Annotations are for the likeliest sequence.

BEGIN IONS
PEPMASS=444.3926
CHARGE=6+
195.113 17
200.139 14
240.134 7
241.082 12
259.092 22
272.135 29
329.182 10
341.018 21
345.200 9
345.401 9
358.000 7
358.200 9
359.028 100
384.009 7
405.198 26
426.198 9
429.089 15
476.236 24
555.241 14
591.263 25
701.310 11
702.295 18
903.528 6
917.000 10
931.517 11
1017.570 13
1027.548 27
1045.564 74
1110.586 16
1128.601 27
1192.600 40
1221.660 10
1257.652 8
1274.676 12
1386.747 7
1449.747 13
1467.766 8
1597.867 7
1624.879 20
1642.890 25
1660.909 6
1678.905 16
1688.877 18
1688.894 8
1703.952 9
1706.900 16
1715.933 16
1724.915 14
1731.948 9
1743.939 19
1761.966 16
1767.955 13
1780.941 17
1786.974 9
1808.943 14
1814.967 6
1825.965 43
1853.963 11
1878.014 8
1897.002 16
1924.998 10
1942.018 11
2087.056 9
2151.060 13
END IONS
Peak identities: 405.198 = y3; 476.236 = y4; 591.263 = y5; 272.135 = b2; 931.517 = b7; 1045.564 = b8; 1192.600 = b9; 1467.766 = b11; 259.092 = y2-H2O; 701.310 = y6-H2O; 702.295 = y6-NH3; 1027.548 = b8-H2O; 1128.601 = b9-CH4SO; 1449.747 = b11-H2O; 1724.915 = b13-H2O; 1924.998 = b15-H2O; 903.528 = a7; 1017.570 = a8; 329.182 = internal-AKE
Top candidate: RDRRIYANM[Oxidation]FKKFAEQDAKEE - probable
Calculated mass: 2660.3129 Da
Precursor error: -0.4 ppm
Share of listed intensity explained: 38%
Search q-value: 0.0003
From protein: Peptidyl-prolyl cis-trans isomerase FKBP5 (FKBP5, Q13451)
Taxon: Homo sapiens

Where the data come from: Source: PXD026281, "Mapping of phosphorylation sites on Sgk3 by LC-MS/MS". The origin of the sample is Homo sapiens. Conditions of this sample: strain: HEK 293T cells (expression host); material: purified recombinant Sgk3 protein; extract: GluC digest. Proteins were cut into peptides with Glu-C. Instrument for these spectra: Q Exactive. The software merged each recognised isotope cluster into one peak at charge 1.